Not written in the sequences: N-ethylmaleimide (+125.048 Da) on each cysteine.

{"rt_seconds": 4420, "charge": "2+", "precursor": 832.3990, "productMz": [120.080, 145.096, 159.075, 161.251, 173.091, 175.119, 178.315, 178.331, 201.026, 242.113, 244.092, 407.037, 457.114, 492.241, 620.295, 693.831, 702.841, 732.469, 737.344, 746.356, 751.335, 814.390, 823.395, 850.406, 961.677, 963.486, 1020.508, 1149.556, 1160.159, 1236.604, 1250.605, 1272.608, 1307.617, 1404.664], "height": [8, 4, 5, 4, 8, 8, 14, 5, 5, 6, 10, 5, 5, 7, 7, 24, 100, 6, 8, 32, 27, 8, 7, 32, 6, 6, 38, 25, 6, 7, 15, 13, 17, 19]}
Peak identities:
* 175.119 = y1 +R
* 492.241 = y3 +MW
* 620.295 = y4 +Q
* 751.335 = y5 +M
* 850.406 = y6 +V
* 963.486 = y7 +L
* 1020.508 = y8 +G
* 1149.556 = y9 +E
* 1250.605 = y10 +T
* 1307.617 = y11 +G
* 1404.664 = y12 +P
* 702.841 = y12++
* 746.356 = y13++ +S
* 173.091 = b2 +TA
* 814.390 = b9
* 693.831 = y12-H2O++
* 737.344 = y13-H2O++
* 242.113 = b3-H2O
* 145.096 = a2
* 823.395 = p-H2O++
* 159.075 = internal AS
Candidate: TASPGTEGLVMQMWR (99%)
Modifications: none | Chemical formula: C71H114N20O22S2 | Calculated monoisotopic mass: 1662.7858 Da | Matched intensity: 81% | Cleavages seen: 12 of 14 | Species: Rhodotorula toruloides | Neutral mass: 1662.783 Da | Stretches of unproven order: T1-A2, M13-W14

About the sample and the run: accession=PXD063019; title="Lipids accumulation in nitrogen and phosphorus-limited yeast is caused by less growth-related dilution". The study's record names Yarrowia lipolytica and Rhodotorula toruloides. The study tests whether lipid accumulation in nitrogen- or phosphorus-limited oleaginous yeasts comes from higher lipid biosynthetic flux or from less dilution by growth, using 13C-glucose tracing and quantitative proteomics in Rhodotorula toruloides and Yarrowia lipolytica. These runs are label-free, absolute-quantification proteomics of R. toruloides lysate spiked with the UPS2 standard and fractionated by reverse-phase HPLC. The sample: strain: IFO0880; material: cells; method: label-free data-dependent acquisition, Orbitrap Fusion Lumos. The proteins had been digested by trypsin. The peptide ions were fragmented by HCD.